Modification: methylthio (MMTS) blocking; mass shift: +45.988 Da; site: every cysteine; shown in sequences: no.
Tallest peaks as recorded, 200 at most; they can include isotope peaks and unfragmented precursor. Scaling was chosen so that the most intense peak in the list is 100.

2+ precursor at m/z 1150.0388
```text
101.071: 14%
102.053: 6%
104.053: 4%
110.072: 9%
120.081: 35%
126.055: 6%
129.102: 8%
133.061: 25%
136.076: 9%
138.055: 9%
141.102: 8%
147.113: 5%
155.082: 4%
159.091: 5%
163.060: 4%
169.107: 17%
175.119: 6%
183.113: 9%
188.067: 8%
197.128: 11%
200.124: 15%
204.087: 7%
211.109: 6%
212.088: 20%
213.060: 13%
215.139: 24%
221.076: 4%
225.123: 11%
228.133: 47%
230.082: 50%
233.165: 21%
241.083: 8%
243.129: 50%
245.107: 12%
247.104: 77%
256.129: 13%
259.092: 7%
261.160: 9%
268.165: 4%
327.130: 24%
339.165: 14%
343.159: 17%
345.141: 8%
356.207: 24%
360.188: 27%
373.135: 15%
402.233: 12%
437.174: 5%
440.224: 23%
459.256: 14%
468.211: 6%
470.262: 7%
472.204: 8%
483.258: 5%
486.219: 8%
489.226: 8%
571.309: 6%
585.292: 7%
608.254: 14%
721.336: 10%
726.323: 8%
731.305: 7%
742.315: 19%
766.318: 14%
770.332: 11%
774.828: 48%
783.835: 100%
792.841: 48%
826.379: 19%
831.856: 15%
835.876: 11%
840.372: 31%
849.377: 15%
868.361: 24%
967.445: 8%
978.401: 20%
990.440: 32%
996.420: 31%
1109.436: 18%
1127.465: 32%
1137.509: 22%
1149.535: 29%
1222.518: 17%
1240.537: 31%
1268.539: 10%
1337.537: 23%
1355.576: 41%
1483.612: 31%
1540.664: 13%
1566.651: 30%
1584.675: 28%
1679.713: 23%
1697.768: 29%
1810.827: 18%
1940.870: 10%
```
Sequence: EENLNMHQMLDQTLLELNN (99%)
Mods: none; Calculated mass: 2298.0620 Da; Mass error: +0.4 ppm; Bond coverage: 16 of 18; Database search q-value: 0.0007; Measured neutral mass: 2298.063 Da
Explained peaks:
783.835 b_13-H2O 2+
247.104 y_2
792.841 b_13 2+
228.133 internal NL
1355.576 b_11
1127.465 b_9
840.372 b_14-H2O 2+
1240.537 b_10
996.420 b_8
1483.612 b_12
1566.651 b_13-H2O
1697.768 b_14
1584.675 b_13
360.188 y_3
133.061 y_1
215.139 internal TL
868.361 b_7
1337.537 b_11-H2O
978.401 b_8-H2O
742.315 b_12 2+
1810.827 b_15
1109.436 b_9-H2O
343.159 y_3-NH3
1222.518 b_10-H2O
373.135 b_3
849.377 b_14 2+
101.071 immonium Q
197.128 internal TL-H2O
110.072 immonium H
345.141 a_3
489.226 y_4
472.204 y_4-NH3
241.083 b_2-H2O
486.219 b_4
585.292 y_5-NH3
259.092 b_2
731.305 b_6
470.262 internal LELN
468.211 b_4-H2O
104.053 immonium M

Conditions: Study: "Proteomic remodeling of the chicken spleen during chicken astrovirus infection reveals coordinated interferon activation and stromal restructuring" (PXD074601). organism=Gallus gallus. Conditions of this sample: strain: specific-pathogen-free White Leghorn; material: spleen; time: 4 days post-infection. Protease: trypsin. The experiment used Q Exactive as its mass spectrometer.